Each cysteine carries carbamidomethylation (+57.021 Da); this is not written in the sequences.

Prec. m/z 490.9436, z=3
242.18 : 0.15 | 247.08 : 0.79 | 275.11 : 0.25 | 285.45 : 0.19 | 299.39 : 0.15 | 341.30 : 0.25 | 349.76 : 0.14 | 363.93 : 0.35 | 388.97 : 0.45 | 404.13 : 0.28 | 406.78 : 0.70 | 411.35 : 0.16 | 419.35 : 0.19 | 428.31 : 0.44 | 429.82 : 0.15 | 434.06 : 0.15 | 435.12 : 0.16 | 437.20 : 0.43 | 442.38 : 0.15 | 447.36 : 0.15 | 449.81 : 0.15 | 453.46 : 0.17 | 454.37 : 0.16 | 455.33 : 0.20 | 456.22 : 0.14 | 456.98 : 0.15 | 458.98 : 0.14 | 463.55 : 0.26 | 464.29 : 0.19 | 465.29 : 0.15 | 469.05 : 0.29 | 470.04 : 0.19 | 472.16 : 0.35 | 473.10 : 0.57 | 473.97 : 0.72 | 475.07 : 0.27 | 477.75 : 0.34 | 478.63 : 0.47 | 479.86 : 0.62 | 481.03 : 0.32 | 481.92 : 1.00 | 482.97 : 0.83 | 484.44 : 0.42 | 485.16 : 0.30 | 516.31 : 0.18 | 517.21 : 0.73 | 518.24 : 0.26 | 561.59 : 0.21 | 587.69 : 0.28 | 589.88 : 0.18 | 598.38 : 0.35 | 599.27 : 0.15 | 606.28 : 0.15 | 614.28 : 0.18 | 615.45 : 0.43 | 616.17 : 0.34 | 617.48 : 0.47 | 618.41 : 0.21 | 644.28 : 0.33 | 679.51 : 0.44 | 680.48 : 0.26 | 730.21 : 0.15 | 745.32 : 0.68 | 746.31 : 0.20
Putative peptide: IKEQVQEVLEGAK
Match confidence: secure
Other possibilities: n/a
Monoisotopic mass: 1469.8090 Da; Precursor neutral mass: 1469.809 Da
Peaks accounted for:
242.18 : 0.15 (b2+) | 247.08 : 0.79 (unassigned) | 275.11 : 0.25 (y3+) | 285.45 : 0.19 (unassigned) | 299.39 : 0.15 (unassigned) | 341.30 : 0.25 (unassigned) | 349.76 : 0.14 (unassigned) | 363.93 : 0.35 (b6++) | 388.97 : 0.45 (unassigned) | 404.13 : 0.28 (y4+) | 406.78 : 0.70 (unassigned) | 411.35 : 0.16 (unassigned) | 419.35 : 0.19 (unassigned) | 428.31 : 0.44 (b7++) | 429.82 : 0.15 (unassigned) | 434.06 : 0.15 (unassigned) | 435.12 : 0.16 (unassigned) | 437.20 : 0.43 (y8++) | 442.38 : 0.15 (unassigned) | 447.36 : 0.15 (unassigned) | 449.81 : 0.15 (unassigned) | 453.46 : 0.17 (unassigned) | 454.37 : 0.16 (unassigned) | 455.33 : 0.20 (unassigned) | 456.22 : 0.14 (unassigned) | 456.98 : 0.15 (unassigned) | 458.98 : 0.14 (unassigned) | 463.55 : 0.26 (unassigned) | 464.29 : 0.19 (unassigned) | 465.29 : 0.15 (unassigned) | 469.05 : 0.29 (unassigned) | 470.04 : 0.19 (unassigned) | 472.16 : 0.35 (unassigned) | 473.10 : 0.57 (unassigned) | 473.97 : 0.72 (unassigned) | 475.07 : 0.27 (unassigned) | 477.75 : 0.34 (b8++) | 478.63 : 0.47 (unassigned) | 479.86 : 0.62 (unassigned) | 481.03 : 0.32 (unassigned) | 481.92 : 1.00 (unassigned) | 482.97 : 0.83 (unassigned) | 484.44 : 0.42 (unassigned) | 485.16 : 0.30 (parent-H2O+++) | 516.31 : 0.18 (unassigned) | 517.21 : 0.73 (y5+) | 518.24 : 0.26 (y5+ isotope) | 561.59 : 0.21 (unassigned) | 587.69 : 0.28 (unassigned) | 589.88 : 0.18 (unassigned) | 598.38 : 0.35 (b5+) | 599.27 : 0.15 (b5+ isotope) | 606.28 : 0.15 (unassigned) | 614.28 : 0.18 (unassigned) | 615.45 : 0.43 (y11++) | 616.17 : 0.34 (y6+) | 617.48 : 0.47 (unassigned) | 618.41 : 0.21 (unassigned) | 644.28 : 0.33 (unassigned) | 679.51 : 0.44 (y12++) | 680.48 : 0.26 (unassigned) | 730.21 : 0.15 (unassigned) | 745.32 : 0.68 (y7+) | 746.31 : 0.20 (y7+ isotope)

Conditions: The digestion used trypsin. The spectra were recorded with CID fragmentation. Expect fragment mass errors of up to 0.5 m/z.